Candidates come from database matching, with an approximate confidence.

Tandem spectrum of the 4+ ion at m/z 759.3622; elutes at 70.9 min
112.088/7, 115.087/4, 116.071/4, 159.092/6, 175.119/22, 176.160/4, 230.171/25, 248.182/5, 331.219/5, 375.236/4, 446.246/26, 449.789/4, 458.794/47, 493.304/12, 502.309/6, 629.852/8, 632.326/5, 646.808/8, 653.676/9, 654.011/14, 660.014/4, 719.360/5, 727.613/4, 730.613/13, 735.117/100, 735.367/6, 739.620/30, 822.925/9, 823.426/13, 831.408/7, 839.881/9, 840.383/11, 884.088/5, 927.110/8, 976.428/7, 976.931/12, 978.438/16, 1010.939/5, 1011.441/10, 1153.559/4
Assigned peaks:
y1 +R	175.119
y3 +SL	375.236
y6(2+) +PK[TMT6plex]S	458.794
b1 +[TMT6plex]-T	331.219
b2 +D	446.246
b3 +W	632.326
b4 +S	719.360
b7 +SGD	978.438
b10(2+) +ASR	646.808
b14(2+)	839.881
b17(2+) +SAD	976.428
y6-18(2+)	449.789
y7-98(2+)	493.304
y10-98(2+)	629.852
y14-98(2+)	822.925
b18-98(2+)	1010.939
R-17 immonium	112.088
W immonium	159.092
intact tag	230.171
y14-98(2+) 13C	823.426
b14(2+) 13C	840.383
b17(2+) 13C	976.931
b18-98(2+) 13C	1011.441
Candidate: [TMT6plex]-TDWSSGDASRPSSDSADS[Phospho]PK[TMT6plex]SSLR
Conf.: likely, 80%
Lower-ranked matches: [TMT6plex]-TDWSSGDASRPSSDSADSPK[TMT6plex]S[Phospho]SLR - long shot, 5%
Protein match: Rho guanine nucleotide exchange factor 12 (Arhgef12, Q8R4H2); Residues: 292-315

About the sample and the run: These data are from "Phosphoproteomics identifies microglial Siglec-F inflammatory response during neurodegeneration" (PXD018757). In terms of species, the sample is from Mus musculus. Experimental condition: method: TMT labelled, phosphopeptide enrichment, LC-MS/MS. Protein cleavage by trypsin. The method of fragmentation was HCD.